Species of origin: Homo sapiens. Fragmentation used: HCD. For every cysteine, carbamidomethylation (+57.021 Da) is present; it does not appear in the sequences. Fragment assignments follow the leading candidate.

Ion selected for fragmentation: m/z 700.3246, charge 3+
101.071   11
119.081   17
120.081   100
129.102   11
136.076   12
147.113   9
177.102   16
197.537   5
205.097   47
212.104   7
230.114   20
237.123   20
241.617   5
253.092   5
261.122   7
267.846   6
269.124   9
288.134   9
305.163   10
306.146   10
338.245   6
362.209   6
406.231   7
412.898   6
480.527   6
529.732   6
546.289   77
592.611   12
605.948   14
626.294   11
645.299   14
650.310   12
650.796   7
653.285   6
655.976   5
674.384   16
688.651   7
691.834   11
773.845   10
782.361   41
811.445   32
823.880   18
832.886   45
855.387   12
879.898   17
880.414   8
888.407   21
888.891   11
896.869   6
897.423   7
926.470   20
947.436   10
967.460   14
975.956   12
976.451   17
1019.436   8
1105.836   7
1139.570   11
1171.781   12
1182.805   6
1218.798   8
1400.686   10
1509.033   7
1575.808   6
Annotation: y1 147.113 | y3 362.209 | y5 546.289 | y6 674.384 | y7 811.445 | y7(2+) 406.231 | y8 926.470 | y10 1139.570 | y11(2+) 650.310 | y13(2+) 782.361 | y14(2+) 832.886 | y16(2+) 947.436 | y17(2+) 975.956 | b2 205.097 | b3 306.146 | b17(2+) 976.451 | y1-H2O 129.102 | y12-H2O(2+) 691.834 | y13-NH3(2+) 773.845 | y14-H2O(2+) 823.880 | y15-NH3(2+) 888.407 | b3-H2O 288.134 | a2 177.102 | internal-TQ-H2O 212.104 | internal-TQ 230.114 | internal-DH 253.092 | imm(Q) 101.071 | imm(F) 120.081 | imm(Y) 136.076
Proposed sequence: FGTQTYTCNVDHKPSNTK isolated at M+1
Probability correct: 0.90
Chemical formula: C89H136N26O31S; Species: Homo sapiens; Order not shown by the fragments: Y6-T7, N9-V10, P14-S15, N16-T17